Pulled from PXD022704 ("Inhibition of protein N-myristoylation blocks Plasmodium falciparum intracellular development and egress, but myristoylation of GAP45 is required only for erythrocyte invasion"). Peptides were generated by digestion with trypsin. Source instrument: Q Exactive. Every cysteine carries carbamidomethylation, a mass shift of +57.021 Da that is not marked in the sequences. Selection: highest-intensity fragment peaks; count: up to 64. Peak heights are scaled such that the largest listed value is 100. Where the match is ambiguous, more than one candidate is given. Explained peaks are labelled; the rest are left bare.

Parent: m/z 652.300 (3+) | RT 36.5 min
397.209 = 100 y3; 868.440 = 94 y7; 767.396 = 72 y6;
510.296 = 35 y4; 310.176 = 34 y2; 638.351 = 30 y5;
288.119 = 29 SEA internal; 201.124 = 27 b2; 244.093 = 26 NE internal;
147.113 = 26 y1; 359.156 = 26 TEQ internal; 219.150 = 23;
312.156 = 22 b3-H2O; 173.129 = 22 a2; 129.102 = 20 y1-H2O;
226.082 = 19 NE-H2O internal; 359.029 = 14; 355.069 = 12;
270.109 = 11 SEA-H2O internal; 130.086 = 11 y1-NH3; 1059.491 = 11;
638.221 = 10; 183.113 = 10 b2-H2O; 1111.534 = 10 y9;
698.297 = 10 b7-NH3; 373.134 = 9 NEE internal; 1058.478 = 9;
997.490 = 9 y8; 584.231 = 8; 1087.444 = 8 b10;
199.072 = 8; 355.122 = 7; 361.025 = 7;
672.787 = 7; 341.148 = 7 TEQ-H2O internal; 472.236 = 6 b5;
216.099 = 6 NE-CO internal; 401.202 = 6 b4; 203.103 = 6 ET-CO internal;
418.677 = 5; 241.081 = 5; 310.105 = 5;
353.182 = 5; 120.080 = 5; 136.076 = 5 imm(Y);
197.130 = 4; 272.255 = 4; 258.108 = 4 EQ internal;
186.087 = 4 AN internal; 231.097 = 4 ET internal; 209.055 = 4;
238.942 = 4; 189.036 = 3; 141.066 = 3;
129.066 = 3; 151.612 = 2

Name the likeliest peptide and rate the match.
#1 ISEAANEENETEQISYK | firm

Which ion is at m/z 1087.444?
The peak at m/z 1087.444 belongs to b10, i.e. the first 10 residues (ISEAANEENE), charge 1+.

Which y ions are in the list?
y1, y2, y3, y4, y5, y6, y7, y8 and y9.